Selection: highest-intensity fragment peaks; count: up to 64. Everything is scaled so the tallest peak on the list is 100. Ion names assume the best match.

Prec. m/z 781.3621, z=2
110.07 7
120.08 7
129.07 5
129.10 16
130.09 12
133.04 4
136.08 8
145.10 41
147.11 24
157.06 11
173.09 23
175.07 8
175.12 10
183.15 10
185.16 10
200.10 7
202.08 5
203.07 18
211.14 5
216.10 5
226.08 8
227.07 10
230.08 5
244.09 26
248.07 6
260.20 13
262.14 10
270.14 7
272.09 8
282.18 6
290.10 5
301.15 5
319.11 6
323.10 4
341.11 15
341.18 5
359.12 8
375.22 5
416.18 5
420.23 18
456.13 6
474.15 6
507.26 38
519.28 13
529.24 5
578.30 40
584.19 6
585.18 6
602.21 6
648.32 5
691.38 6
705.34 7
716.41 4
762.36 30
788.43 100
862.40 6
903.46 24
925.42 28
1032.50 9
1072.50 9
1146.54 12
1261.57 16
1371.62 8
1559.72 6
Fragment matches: 147.11 (y1 +K); 260.20 (y2 +I); 420.23 (y3 +C(cam)); 507.26 (y4 +S); 578.30 (y5 +A); 691.38 (y6 +I); 788.43 (y7 +P); 903.46 (y8 +D); 1032.50 (y9 +E); 1146.54 (y10 +N); 1261.57 (y11 +D); 173.09 (b2 +TA); 301.15 (b3 +Q); 416.18 (b4 +D); 129.10 (y1-H2O); 130.09 (y1-NH3); 1371.62 (y12-H2O); 145.10 (a2); 183.15 (int(PI-CO)); 200.10 (int(AQ)); 202.08 (int(DN-CO)); 211.14 (int(PI)); 216.10 (int(QD-CO)); 230.08 (int(DN)); 244.09 (int(QD)); 248.07 (int(SC(cam))); 282.18 (int(PIA)); 319.11 (int(ASC(cam))); 341.11 (int(DNE-H2O)); 359.12 (int(DNE)); 474.15 (int(DNED)); 529.24 (int(PIASC(cam))); 133.04 (C(cam) immonium)
Proposed peptide: TAQDNEDPIASC(cam)IK, probability 99%
Theoretical neutral mass: 1560.7090 Da | Precursor mass error: +0.4 ppm | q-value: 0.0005 | Precursor neutral mass: 1560.710 Da | Residues the ladder does not order: T1-A2

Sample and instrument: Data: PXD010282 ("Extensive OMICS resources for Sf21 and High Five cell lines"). Organisms in this study: Spodoptera frugiperda and Trichoplusia ni. Recorded for this sample: strain: Sf21; material: cells; extract: tryptic peptides, high pH reversed-phase prefractionated; method: MaxQuant Andromeda peak list, HCD FTMS. Digested with trypsin. Note that fragments of known charge are reported as if singly charged.